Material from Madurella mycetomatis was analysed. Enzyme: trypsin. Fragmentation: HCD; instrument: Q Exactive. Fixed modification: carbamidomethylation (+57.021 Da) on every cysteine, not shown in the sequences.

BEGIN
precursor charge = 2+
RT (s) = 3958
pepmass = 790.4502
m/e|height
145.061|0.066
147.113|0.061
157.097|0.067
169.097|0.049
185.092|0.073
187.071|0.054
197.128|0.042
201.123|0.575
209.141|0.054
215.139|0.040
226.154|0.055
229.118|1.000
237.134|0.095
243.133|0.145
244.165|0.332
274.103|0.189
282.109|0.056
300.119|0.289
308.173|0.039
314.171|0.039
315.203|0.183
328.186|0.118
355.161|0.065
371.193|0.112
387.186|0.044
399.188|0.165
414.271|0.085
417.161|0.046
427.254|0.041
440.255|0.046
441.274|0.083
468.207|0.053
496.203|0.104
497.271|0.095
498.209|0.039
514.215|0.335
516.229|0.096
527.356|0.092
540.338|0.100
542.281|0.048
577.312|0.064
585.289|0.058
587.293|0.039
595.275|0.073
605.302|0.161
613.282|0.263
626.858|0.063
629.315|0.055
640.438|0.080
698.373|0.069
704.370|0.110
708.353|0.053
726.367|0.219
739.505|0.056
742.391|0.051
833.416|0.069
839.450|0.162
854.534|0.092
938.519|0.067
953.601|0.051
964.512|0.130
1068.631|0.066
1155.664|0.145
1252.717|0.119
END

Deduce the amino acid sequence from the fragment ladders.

Charge 2+ and m/z 790.4502 put the neutral mass of the precursor at 1578.886 Da.

The y ions, taken from the C-terminus, build up from water plus a proton (19.018):
y1 147.113: +128.095 = K
y2 244.165: +97.052 = P
y3 315.203: +71.038 = A
y4 414.271: +99.068 = V
y5 527.356: +113.085 = L/I
y6 640.438: +113.082 = L/I
y7 739.505: +99.067 = V
y8 854.534: +115.029 = D
y9 953.601: +99.067 = V
y10 1068.631: +115.030 = D
y11 1155.664: +87.033 = S
y12 1252.717: +97.053 = P
MH+ minus the last y ion: 327.18 = residues not identified by this step

From a start of one proton (1.007), the b ions read from the N-terminal end:
b2 229.118: +228.111 = a gap that could be D + L/I, or E + V, or M + P
b3 328.186: +99.068 = V
b ion 726.367: +398.181 = residues not identified by this step

So far the sequence reads [228.111]VPSDVDVLLVAPK, with masses in place of the unread parts. L is written for L/I.

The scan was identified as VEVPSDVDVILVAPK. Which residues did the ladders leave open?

228.111: VE, 228.111 by calculation
The whole peptide comes to 1578.887 Da, against 1578.886 measured.

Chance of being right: 0.99
Matched peaks: 147.113 y1, 157.097 int. PS-CO, 169.097 int. AP, 185.092 int. PS, 197.128 int. VP, 201.123 a2, 226.154 y2-H2O, 229.118 b2, 244.165 y2, 282.109 int. PSD-H2O, 300.119 int. PSD, 314.171 int. VDV, 315.203 y3, 328.186 b3, 399.188 int. VPSD, 414.271 y4, 417.161 int. SDVD, 427.254 int. VDVI, 441.274 int. DVIL, 514.215 int. PSDVD, 527.356 y5, 613.282 int. PSDVDV, 626.858 y12^2+, 640.438 y6, 698.373 a7, 708.353 b7-H2O, 726.367 b7, 739.505 y7, 854.534 y8, 953.601 y9, 1068.631 y10, 1155.664 y11, 1252.717 y12
Probably co-isolated: SGELEVPAEGIHVEL (2+, m/z 789.90): 145.061 b2, 274.103 b3, 387.186 b4, 497.271 y4, 516.229 b5, 964.512 y9